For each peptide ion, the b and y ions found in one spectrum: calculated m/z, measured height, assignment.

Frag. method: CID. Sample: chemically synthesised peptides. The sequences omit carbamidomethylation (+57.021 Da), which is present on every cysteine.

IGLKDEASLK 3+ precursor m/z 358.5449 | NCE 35
#1 [130.602, 1] y2++
#2 [147.113, 2] y1+
#3 [171.113, 6] b2+
#4 [328.684, 1] b6++
#5 [347.229, 5] y3+
#6 [395.719, 3] y7++
#7 [418.266, 2] y4+
#8 [452.261, 13] y8++
#9 [480.772, 100] y9++

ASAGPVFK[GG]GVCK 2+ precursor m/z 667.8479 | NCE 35
#1 [287.135, 5] b4+
#2 [307.143, 19] y2+
#3 [384.188, 1] b5+
#4 [406.212, 4] y3+
#5 [426.723, 2] y6++
#6 [463.233, 52] y4+
#7 [465.246, 13] b9++
#8 [476.258, 2] y7++
#9 [483.256, 7] b6+
#10 [524.784, 82] y8++
#11 [553.295, 83] y9++
#12 [588.813, 100] y10++
#13 [594.795, 5] b11++
#14 [630.325, 10] b7+
#15 [632.329, 24] y11++
#16 [705.371, 35] y5+
#17 [852.440, 64] y6+
#18 [872.462, 26] b8+
#19 [929.484, 2] b9+
#20 [951.508, 7] y7+
#21 [1028.552, 16] b10+
#22 [1048.561, 37] y8+
#23 [1105.582, 16] y9+
#24 [1176.619, 3] y10+
#25 [1188.583, 8] b11+

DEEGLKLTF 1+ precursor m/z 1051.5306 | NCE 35
#1 [374.119, 2] b3+
#2 [431.141, 8] b4+
#3 [508.313, 20] y4+
#4 [544.225, 33] b5+
#5 [621.397, 2] y5+
#6 [672.320, 13] b6+
#7 [678.419, 10] y6+
#8 [785.404, 100] b7+
#9 [807.461, 10] y7+
#10 [886.452, 55] b8+
#11 [936.504, 23] y8+

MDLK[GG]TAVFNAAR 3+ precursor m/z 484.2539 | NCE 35
#1 [159.100, 3] y3++
#2 [175.119, 6] y1+
#3 [216.122, 2] y4++
#4 [246.156, 11] y2+
#5 [247.075, 16] b2+
#6 [289.656, 33] y5++
#7 [301.652, 5] b4++
#8 [317.193, 19] y3+
#9 [339.190, 19] y6++
#10 [352.176, 5] b5++
#11 [360.159, 9] b3+
#12 [374.709, 13] y7++
#13 [387.694, 19] b6++
#14 [425.233, 8] y8++
#15 [431.236, 57] y4+
#16 [437.229, 72] b7++
#17 [510.763, 15] b8++
#18 [546.301, 23] y9++
#19 [567.784, 9] b9++
#20 [578.305, 100] y5+
#21 [603.303, 56] b10++
#22 [638.821, 4] b11++
#23 [660.357, 50] y11++
#24 [677.373, 22] y6+
#25 [703.344, 6] b5+
#26 [748.410, 3] y7+
#27 [774.381, 16] b6+
#28 [849.458, 2] y8+
#29 [873.450, 16] b7+

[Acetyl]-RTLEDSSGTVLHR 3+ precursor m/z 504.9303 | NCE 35
#1 [156.593, 1] y2++
#2 [175.119, 10] y1+
#3 [199.119, 4] b1+
#4 [213.135, 6] y3++
#5 [262.669, 16] y4++
#6 [271.650, 5] b4++
#7 [300.167, 5] b2+
#8 [312.178, 30] y2+
#9 [313.193, 13] y5++
#10 [329.164, 5] b5++
#11 [341.703, 11] y6++
#12 [372.680, 11] b6++
#13 [385.219, 16] y7++
#14 [413.251, 14] b3+
#15 [416.196, 5] b7++
#16 [425.262, 74] y3+
#17 [428.735, 34] y8++
#18 [444.707, 11] b8++
#19 [486.249, 88] y9++
#20 [495.230, 100] b9++
#21 [524.330, 47] y4+
#22 [542.293, 27] b4+
#23 [544.765, 6] b10++
#24 [550.770, 14] y10++
#25 [601.307, 14] b11++
#26 [607.312, 7] y11++
#27 [625.378, 24] y5+
#28 [657.320, 59] b5+
#29 [669.836, 21] b12++
#30 [682.399, 42] y6+
#31 [744.352, 16] b6+
#32 [769.432, 6] y7+
#33 [831.384, 13] b7+
#34 [856.464, 1] y8+
#35 [888.406, 11] b8+
#36 [971.490, 9] y9+
#37 [989.453, 8] b9+
#38 [1088.522, 3] b10+
#39 [1201.606, 2] b11+

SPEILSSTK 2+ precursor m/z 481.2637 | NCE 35
#1 [147.113, 3] y1+
#2 [185.092, 21] b2+
#3 [248.160, 3] y2+
#4 [268.158, 4] y5++
#5 [314.135, 33] b3+
#6 [335.193, 17] y3+
#7 [389.221, 2] y7++
#8 [422.225, 62] y4+
#9 [427.219, 30] b4+
#10 [437.748, 100] y8++
#11 [535.309, 77] y5+
#12 [540.303, 17] b5+
#13 [627.335, 4] b6+
#14 [648.393, 50] y6+
#15 [777.435, 53] y7+
#16 [815.415, 2] b8+
#17 [874.488, 2] y8+

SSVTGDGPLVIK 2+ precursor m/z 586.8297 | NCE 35
#1 [175.071, 2] b2+
#2 [260.197, 53] y2+
#3 [274.140, 9] b3+
#4 [359.265, 8] y3+
#5 [375.187, 34] b4+
#6 [432.209, 6] b5+
#7 [450.263, 5] y9++
#8 [499.798, 57] y10++
#9 [543.314, 3] y11++
#10 [547.236, 21] b6+
#11 [569.402, 17] y5+
#12 [604.257, 3] b7+
#13 [626.424, 37] y6+
#14 [741.451, 32] y7+
#15 [798.472, 95] y8+
#16 [814.394, 6] b9+
#17 [899.520, 100] y9+
#18 [913.463, 71] b10+
#19 [998.588, 11] y10+
#20 [1026.547, 21] b11+